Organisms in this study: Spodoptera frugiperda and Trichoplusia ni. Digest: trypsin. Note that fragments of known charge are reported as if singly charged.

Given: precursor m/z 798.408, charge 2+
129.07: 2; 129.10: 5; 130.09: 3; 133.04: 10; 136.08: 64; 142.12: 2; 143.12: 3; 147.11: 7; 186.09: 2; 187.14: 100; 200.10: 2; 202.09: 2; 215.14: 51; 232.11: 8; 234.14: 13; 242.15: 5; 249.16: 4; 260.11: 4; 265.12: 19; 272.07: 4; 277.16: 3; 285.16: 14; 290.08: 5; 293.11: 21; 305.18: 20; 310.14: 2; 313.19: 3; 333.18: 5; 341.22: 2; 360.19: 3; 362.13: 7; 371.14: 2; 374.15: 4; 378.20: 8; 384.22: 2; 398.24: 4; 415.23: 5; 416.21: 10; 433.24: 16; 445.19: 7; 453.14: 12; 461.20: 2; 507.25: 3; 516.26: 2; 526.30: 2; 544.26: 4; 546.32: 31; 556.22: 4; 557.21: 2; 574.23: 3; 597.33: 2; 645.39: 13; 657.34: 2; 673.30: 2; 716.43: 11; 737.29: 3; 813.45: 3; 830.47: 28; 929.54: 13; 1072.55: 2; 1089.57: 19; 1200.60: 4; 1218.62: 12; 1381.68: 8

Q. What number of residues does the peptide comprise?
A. Residue count: 14.

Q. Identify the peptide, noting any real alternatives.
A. TLYEC[Carbamidomethyl]VNAVLQASK
Confidence in the match: firm, 99%
Close rivals: none close

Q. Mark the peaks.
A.
mz,ion
129.10,y1-H2O
130.09,y1-NH3
133.04,immonium C(cam)
136.08,immonium Y
147.11,y1
186.09,int(NA)
187.14,a2
200.10,int(QA)
215.14,b2
232.11,int(C[Carbamidomethyl]V-CO)
234.14,y2
242.15,int(LQ)
249.16,int(LY-CO)
260.11,int(C[Carbamidomethyl]V)
265.12,int(YE-CO)
272.07,int(EC[Carbamidomethyl]-H2O)
277.16,int(LY)
285.16,int(VNA)
290.08,int(EC[Carbamidomethyl])
293.11,int(YE)
305.18,y3
313.19,int(LQA)
341.22,int(VLQ)
360.19,b3-H2O
374.15,int(C[Carbamidomethyl]VN)
378.20,b3
384.22,int(VNAV)
398.24,int(NAVL)
415.23,y4-H2O
416.21,y4-NH3
433.24,y4
445.19,int(C[Carbamidomethyl]VNA)
453.14,int(YEC[Carbamidomethyl])
507.25,b4
546.32,y5
645.39,y6
716.43,y7
813.45,y8-NH3
830.47,y8
929.54,y9
1072.55,y10-NH3
1089.57,y10
1200.60,y11-H2O
1218.62,y11
1381.68,y12

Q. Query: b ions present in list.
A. b2, b3 and b4.

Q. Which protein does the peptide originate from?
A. Large ribosomal subunit protein uL1 (RpL10A, Q963B6, Spodoptera frugiperda), residues 9 to 22; number of other genes with the same peptide: 2.